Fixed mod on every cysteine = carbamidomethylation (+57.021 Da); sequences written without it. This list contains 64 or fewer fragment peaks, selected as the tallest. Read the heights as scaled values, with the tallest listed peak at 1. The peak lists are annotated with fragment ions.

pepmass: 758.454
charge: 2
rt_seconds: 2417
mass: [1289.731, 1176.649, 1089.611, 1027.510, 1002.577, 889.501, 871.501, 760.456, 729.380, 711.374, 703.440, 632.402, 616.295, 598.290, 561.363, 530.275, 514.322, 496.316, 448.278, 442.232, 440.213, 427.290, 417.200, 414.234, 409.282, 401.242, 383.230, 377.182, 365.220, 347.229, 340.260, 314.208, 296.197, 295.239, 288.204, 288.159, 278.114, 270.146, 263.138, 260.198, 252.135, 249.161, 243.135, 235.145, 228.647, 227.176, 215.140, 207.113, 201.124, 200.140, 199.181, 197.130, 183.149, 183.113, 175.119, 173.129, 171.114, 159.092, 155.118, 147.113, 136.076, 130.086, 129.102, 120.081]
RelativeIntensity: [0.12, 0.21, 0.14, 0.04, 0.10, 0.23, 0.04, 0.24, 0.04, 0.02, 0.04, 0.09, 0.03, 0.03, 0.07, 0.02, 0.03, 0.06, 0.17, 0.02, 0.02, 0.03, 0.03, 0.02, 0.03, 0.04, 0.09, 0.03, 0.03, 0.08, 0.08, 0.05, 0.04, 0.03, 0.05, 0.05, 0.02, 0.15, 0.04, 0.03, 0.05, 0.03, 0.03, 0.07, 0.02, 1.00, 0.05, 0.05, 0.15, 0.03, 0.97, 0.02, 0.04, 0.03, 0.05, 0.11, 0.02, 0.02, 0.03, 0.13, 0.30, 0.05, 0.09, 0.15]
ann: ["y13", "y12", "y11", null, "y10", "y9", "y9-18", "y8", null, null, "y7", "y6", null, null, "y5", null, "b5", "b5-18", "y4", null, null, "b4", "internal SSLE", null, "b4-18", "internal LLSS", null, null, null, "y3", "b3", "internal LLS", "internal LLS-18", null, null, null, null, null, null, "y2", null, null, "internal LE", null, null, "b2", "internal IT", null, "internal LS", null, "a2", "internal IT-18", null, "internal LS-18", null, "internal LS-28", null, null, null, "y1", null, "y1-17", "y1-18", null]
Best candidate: ILLSSLEGAAITSIK (confidence 99%)
Modifications: none; Formula: C68H122N16O22; Share of listed intensity explained: 74%; Neutral mass: 1514.893 Da; Residues the ladder does not order: none

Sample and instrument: Proteolysis: trypsin. Acquired on Q Exactive HF with HCD.